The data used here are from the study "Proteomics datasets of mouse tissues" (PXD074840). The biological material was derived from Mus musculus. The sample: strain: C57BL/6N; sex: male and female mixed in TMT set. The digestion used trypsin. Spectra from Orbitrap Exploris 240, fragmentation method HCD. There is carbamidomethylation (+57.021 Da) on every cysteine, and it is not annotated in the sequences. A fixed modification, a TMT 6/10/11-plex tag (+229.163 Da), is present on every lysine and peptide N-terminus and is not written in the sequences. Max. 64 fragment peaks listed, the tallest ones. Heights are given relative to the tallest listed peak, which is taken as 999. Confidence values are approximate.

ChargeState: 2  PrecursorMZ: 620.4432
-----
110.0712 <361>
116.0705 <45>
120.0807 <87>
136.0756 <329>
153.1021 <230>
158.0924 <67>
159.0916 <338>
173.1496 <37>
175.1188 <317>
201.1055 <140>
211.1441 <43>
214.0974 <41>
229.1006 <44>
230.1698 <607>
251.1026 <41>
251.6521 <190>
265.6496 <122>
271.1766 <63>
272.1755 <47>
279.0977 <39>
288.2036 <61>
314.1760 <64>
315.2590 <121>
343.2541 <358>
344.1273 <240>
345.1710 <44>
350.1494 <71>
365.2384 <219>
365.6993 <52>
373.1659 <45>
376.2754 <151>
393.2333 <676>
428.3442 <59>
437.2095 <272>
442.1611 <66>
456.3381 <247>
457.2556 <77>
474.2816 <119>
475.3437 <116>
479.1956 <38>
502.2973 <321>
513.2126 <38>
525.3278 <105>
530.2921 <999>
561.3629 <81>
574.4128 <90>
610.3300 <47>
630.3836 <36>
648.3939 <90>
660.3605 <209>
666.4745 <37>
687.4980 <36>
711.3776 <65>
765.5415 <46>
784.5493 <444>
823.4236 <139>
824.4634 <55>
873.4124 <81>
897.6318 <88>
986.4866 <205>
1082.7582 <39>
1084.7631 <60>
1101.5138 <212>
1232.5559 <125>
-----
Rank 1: IIPLVVK (confident)
Modifications: only the fixed ones
Monoisotopic mass: 1238.8732 Da
Mass error: -1.1 ppm
Bond coverage: 6 of 6
Observed mass: 1238.872 Da
Peak identities:
cleaved tag: 230.1698
a1+: 315.2590
b1+: 343.2541
y1+: 376.2754
a2+: 428.3442
b2+: 456.3381
y2+: 475.3437
y3+: 574.4128
b4+: 666.4745
y4+: 687.4980
b5+: 765.5415
y5+: 784.5493
y6+: 897.6318
Another precursor seems to contribute: YHPMDYYWWLR (3+, m/z 620.30): y1+ 175.1188, y2+ 288.2036, y3+ 474.2816, b2+ 530.2921, y4+ 660.3605, y5+ 823.4236, b5+ 873.4124, y6+ 986.4866, y7+ 1101.5138, y8+ 1232.5559